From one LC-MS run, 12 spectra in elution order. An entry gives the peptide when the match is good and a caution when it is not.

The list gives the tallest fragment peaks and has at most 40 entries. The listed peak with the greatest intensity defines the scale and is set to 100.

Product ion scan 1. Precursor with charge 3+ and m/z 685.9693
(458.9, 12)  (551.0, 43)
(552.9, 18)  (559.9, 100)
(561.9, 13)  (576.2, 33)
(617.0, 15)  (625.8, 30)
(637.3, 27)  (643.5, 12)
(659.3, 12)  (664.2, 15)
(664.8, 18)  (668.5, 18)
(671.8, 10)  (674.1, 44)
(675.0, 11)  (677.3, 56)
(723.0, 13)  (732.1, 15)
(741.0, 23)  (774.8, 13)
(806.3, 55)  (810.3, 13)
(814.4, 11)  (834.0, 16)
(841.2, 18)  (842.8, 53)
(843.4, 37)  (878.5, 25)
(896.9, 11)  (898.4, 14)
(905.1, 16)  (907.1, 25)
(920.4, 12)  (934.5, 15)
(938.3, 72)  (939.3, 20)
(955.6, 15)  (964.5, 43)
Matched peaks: y11 2+ at 559.9, b12 2+ at 561.9, y6 at 576.2, b13 2+ at 625.8, y19 3+ at 643.5, y7-H2O at 659.3, y7 at 677.3, b15 2+ at 741.0, y8 at 806.3, y15 2+ at 814.4, b17 2+ or y16-H2O 2+ at 834.0, y16 2+ at 842.8, y17 2+ at 878.5, y18 2+ at 907.1, y9 at 934.5, b10 at 938.3, b10 13C at 939.3, b20 2+ or y19-H2O 2+ at 955.6, y19 2+ at 964.5
Assignment: GADGAGDHQEPSQETGEATAK
Estimated confidence: high
Other candidates: none found
Mods: none
Share of listed intensity explained: 62%

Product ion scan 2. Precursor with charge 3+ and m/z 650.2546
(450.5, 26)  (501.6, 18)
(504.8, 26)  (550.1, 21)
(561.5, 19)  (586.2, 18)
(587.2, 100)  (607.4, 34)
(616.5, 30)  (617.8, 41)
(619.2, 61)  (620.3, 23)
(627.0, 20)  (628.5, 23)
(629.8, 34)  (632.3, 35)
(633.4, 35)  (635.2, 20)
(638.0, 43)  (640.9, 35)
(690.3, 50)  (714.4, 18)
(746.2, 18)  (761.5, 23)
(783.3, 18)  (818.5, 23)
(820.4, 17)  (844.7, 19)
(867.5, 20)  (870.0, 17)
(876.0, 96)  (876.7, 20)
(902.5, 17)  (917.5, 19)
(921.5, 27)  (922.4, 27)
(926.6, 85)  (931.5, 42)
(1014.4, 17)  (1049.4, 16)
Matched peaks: y6 at 619.2, y6 13C at 620.3, y7 at 690.3, y8 at 761.5, y14 2+ at 818.5, y15 2+ at 876.0, y9 at 921.5, y16 2+ at 926.6, y10 at 1049.4
Assignment: PTDC(cam)C(cam)HEQC(cam)AAGC(cam)TGPK
Estimated confidence: high
Other candidates: none found
Mods: carbamidomethylation on C4, carbamidomethylation on C5, carbamidomethylation on C9 and carbamidomethylation on C13
Share of listed intensity explained: 32%

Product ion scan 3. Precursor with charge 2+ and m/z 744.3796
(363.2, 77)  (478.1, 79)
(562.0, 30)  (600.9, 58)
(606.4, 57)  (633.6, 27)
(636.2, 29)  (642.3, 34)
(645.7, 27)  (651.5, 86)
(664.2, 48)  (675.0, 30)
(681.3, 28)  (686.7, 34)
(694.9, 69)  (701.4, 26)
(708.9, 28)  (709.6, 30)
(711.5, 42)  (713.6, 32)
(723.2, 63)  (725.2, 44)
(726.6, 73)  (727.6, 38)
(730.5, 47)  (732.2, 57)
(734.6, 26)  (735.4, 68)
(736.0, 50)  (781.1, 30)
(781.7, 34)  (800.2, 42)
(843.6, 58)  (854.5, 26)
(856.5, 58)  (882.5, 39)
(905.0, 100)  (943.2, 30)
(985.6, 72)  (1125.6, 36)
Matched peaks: y3 at 363.2, y4 at 478.1, y10 2+ at 600.9, y5 at 606.4, y11 2+ at 651.5, y12 2+ at 694.9, precursor-H2O 2+ at 735.4, a8 at 854.5, y7 at 856.5, b8 at 882.5, y8 at 985.6, b10 at 1125.6
Assignment: VSTSQELHKDTSR
Estimated confidence: high
Other candidates: none found
Mods: none
Share of listed intensity explained: 39%

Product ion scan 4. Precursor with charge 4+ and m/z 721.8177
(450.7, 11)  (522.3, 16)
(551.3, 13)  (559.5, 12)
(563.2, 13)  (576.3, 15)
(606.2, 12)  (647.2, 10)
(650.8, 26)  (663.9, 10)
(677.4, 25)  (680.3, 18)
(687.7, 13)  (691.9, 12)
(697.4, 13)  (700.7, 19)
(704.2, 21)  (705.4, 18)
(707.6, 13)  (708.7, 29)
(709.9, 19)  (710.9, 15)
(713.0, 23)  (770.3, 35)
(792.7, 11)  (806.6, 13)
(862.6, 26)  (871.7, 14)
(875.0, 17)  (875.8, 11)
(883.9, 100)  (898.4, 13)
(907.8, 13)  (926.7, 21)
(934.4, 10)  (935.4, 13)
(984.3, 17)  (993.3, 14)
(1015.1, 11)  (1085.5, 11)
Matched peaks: b10 2+ at 450.7, y6 at 576.3, y7 at 677.4, b7-H2O at 697.4, b23 3+ or y24-H2O 3+ at 770.3, y8 at 806.6, y16 2+ at 871.7, b18 2+ at 883.9, y9 at 934.4, y18 2+ at 935.4, y19 2+ at 993.3, y22 2+ at 1085.5
Assignment: KDEGEGVGGADGAGDH(cam)QEPSQETGEATAK
Estimated confidence: very low
Other candidates: KDEGEGVGGADGAGD(cam)HQEPSQETGEATAK (very low); KDEGEGVGGADGAGDHQE(cam)PSQETGEATAK (very low)
Too few site-determining ions to place the modification firmly.

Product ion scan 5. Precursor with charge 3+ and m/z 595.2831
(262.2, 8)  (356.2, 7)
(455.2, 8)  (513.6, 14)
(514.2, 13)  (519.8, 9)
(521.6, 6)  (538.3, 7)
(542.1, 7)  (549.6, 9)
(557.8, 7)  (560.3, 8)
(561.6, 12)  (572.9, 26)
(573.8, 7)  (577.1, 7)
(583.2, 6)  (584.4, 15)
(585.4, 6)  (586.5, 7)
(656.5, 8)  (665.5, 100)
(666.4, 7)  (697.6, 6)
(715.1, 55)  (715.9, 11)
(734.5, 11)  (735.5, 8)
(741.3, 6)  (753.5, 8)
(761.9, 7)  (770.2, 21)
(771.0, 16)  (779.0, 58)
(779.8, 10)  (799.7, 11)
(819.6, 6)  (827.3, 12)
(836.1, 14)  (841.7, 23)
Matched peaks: y2 at 262.2, b3 at 356.2, b4 at 455.2, y12 3+ at 519.8, y4 at 538.3, y8 2+ at 549.6, y10 2+ at 665.5, b11 2+ at 697.6, y11 2+ at 715.1, b12 2+ at 761.9, y12 2+ at 779.0, y13 2+ at 836.1
Assignment: LNQVC(cam)ATH(cam)QHFESR
Estimated confidence: very low
Other candidates: LNQVC(cam)ATHQH(cam)FESR (very low)
Too few site-determining ions to place the modification firmly.

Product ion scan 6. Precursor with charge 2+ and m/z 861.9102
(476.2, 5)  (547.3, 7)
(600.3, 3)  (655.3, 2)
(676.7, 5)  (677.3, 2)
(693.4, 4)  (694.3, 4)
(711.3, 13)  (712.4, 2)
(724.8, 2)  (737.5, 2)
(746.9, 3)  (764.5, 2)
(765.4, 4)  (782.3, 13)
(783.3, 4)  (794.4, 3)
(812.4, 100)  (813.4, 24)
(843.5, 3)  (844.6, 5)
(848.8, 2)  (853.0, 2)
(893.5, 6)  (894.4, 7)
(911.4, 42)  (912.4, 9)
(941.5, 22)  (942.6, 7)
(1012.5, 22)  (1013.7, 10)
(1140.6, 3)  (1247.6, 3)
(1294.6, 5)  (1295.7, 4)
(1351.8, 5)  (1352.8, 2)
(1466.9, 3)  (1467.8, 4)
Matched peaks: y4 at 476.2, y5 at 547.3, y6-H2O at 600.3, b7-H2O at 693.4, b7-NH3 at 694.3, b7 at 711.3, b7 13C at 712.4, b8-H2O at 764.5, b8-NH3 at 765.4, b8 at 782.3, b8 13C at 783.3, y8-H2O at 794.4, y8 at 812.4, y8 13C at 813.4, precursor-H2O 2+ at 853.0, b9-H2O at 893.5, b9-NH3 at 894.4, b9 at 911.4, b9 13C at 912.4, y9 at 941.5, y9 13C at 942.6, y10 at 1012.5, y10 13C at 1013.7, y11 at 1140.6, b13 at 1247.6, y13 at 1294.6, y13 13C at 1295.7, y14 at 1351.8, y14 13C at 1352.8
Assignment: (cam)-AQDGPGQAEPPAATEAR
Estimated confidence: medium
Other candidates: none found

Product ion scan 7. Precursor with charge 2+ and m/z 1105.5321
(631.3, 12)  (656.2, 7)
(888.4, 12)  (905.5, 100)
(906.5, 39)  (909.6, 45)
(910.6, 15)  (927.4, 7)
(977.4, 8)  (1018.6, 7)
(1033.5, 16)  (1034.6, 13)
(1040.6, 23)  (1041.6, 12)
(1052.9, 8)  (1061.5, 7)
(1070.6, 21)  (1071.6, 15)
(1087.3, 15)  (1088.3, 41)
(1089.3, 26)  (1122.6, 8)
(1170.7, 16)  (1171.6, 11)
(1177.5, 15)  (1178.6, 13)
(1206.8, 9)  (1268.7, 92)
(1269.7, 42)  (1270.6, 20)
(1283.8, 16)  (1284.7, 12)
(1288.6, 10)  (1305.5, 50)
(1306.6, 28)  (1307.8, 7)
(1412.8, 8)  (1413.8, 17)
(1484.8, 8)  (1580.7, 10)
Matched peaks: y8-NH3 at 888.4, y8 at 905.5, y8 13C at 906.5, y15 2+ at 909.6, b7 at 927.4, b17 2+ at 1018.6, y9 at 1033.5, y9 13C at 1034.6, b8 at 1040.6, b8 13C at 1041.6, y10 at 1170.7, y10 13C at 1171.6, b9 at 1177.5, b9 13C at 1178.6, y11 at 1283.8, y11 13C at 1284.7, b10-NH3 at 1288.6, b10 at 1305.5, b10 13C at 1306.6, y12 at 1412.8
Assignment: (cam)-YGDYNKEIHKPGYLANDR
Estimated confidence: very low
Other candidates: YGD(cam)YNKEIHKPGYLANDR (very low)
Too few site-determining ions to place the modification firmly.

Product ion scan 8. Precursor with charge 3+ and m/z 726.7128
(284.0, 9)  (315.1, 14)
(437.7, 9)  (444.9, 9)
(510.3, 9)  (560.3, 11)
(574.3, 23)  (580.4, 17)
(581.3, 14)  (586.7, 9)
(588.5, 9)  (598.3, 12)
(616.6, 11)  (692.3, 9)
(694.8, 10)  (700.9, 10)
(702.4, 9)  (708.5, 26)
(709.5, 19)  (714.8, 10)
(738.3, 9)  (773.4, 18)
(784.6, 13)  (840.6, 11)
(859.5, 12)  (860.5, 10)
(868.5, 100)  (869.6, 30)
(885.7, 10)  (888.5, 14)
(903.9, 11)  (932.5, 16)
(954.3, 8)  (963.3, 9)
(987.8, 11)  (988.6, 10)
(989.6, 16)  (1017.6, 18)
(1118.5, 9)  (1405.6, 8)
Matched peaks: none
Assignment: no peptide assigned

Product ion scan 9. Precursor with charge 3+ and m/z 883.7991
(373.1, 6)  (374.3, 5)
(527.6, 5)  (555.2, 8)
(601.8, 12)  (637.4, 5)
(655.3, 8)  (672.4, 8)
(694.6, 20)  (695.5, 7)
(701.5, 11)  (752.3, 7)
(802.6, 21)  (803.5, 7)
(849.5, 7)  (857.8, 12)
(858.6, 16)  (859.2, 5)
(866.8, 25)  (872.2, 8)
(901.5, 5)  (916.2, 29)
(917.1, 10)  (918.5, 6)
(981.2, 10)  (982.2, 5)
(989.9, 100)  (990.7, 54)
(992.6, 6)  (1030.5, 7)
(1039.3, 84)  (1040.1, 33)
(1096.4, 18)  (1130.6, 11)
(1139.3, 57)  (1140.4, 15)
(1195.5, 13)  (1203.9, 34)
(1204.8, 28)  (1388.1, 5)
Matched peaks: b3 at 373.1, b5-H2O at 555.2, y10 2+ at 601.8, b6-NH3 at 655.3, b6 at 672.4, y11 2+ at 694.6, y6 at 701.5, y12 2+ at 752.3, y13 2+ at 802.6, y14-H2O 2+ or y14-NH3 2+ at 857.8, y14 2+ at 866.8, b8-NH3 at 901.5, y15 2+ at 916.2, b8 at 918.5, y16 2+ at 989.9, y8 at 992.6, y17 2+ at 1039.3, y19 2+ at 1139.3, y20 2+ at 1203.9
Assignment: NEESLVFVQTDK(cam)PIYKPEQTVK
Estimated confidence: low
Other candidates: NEESLVFVQTD(cam)KPIYKPEQTVK (very low)
Too few site-determining ions to place the modification firmly.

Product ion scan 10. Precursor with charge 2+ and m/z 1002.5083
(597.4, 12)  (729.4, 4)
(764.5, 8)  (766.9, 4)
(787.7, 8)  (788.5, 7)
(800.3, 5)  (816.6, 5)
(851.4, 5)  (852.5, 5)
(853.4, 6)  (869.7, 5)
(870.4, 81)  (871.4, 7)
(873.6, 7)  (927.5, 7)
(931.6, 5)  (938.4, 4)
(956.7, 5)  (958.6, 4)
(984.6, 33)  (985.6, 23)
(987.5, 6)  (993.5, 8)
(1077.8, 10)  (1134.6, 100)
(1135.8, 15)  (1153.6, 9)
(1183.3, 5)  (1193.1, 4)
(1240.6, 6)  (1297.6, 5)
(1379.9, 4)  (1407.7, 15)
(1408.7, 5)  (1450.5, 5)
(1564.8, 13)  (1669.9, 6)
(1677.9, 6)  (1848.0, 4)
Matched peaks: y4 at 597.4, b6 at 764.5, b7 at 851.4, y7-NH3 at 853.4, y7 at 870.4, y7 13C at 871.4, b8-NH3 at 931.6, precursor-H2O 2+ at 993.5, b10 at 1134.6, b10 13C at 1135.8, y10 at 1153.6, y11 at 1240.6, a13 at 1379.9, b13 at 1407.7, b13 13C at 1408.7, y14 at 1564.8, b15 at 1669.9, y15 at 1677.9
Assignment: (cam)-LRLPQVSPADSGEYVC(cam)R
Estimated confidence: medium
Other candidates: none found

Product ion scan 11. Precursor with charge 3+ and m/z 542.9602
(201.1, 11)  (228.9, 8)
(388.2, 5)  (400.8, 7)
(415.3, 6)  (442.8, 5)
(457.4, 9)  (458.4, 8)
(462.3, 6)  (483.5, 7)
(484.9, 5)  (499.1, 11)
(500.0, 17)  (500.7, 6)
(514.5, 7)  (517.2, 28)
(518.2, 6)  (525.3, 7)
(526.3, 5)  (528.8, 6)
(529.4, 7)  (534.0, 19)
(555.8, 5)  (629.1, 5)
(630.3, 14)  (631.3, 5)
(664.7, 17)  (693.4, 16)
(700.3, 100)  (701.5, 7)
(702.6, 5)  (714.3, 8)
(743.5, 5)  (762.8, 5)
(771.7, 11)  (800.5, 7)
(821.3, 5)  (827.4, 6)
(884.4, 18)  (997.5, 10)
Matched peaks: y3 at 388.2, y7 2+ at 400.8, b7 2+ at 442.8, y8 2+ at 457.4, b8 2+ at 499.1, y4 at 517.2, y4 13C at 518.2, b9 2+ at 555.8, y5 at 630.3, y5 13C at 631.3, b5 at 714.3, y6 at 743.5, y7 at 800.5, b6 at 827.4, b7 at 884.4, b8 at 997.5
Assignment: (cam)-HQVEYLGLLENVR
Estimated confidence: low
Other candidates: H(cam)QVEYLGLLENVR (very low)
Too few site-determining ions to place the modification firmly.

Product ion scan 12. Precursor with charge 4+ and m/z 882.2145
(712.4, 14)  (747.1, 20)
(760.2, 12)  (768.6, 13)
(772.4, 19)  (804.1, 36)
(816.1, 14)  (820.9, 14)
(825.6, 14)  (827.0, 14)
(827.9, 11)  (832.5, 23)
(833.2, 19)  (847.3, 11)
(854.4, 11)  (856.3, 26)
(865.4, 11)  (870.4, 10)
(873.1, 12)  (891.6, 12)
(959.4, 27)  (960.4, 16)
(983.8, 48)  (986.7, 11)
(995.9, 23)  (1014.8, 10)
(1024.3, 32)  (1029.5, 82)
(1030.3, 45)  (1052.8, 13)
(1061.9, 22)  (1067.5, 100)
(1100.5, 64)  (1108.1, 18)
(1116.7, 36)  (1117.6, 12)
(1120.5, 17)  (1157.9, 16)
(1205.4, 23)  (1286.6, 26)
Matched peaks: y14 2+ at 712.4, b15 2+ at 768.6, y23 3+ at 804.1, b8 at 891.6, y9 at 959.4, y9 13C at 960.4, y29 3+ at 983.8, y19 2+ at 995.9, y30 3+ at 1029.5, y21 2+ at 1108.1, b11 at 1116.7, b11 13C at 1117.6, b21 2+ at 1120.5, y23 2+ at 1205.4, y13 at 1286.6
Assignment: NLVLHSARPGAPPPQPLDLQHGAQAGANTRPC(cam)PS at M+1
Estimated confidence: medium
Other candidates: NLVLHSARPGAPPPQPLDLQ(deam)HGAQAGANTRPC(cam)PS (very low)
The extra dalton could be deamidation or an isotope peak.
Organism: Canis lupus

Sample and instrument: Taxon: Canis lupus familiaris. The study asks how the exocyst subunit Exoc5, needed for ciliogenesis, affects the number and protein content of extracellular vesicles released by kidney tubule (MDCK) cells. Vesicles from control, Exoc5 knockdown and EXOC5 overexpressing MDCK cells, each in triplicate, were analysed by shotgun proteomics. Recorded for this sample: strain: MDCK; material: extracellular vesicles from conditioned medium; medium: MEM with 5% exosome-depleted FBS; extract: ultracentrifugation pellet, tryptic digest. Protease: trypsin. MS instrument: LTQ Orbitrap Elite. The fragment scans are low resolution (about ±0.5 m/z).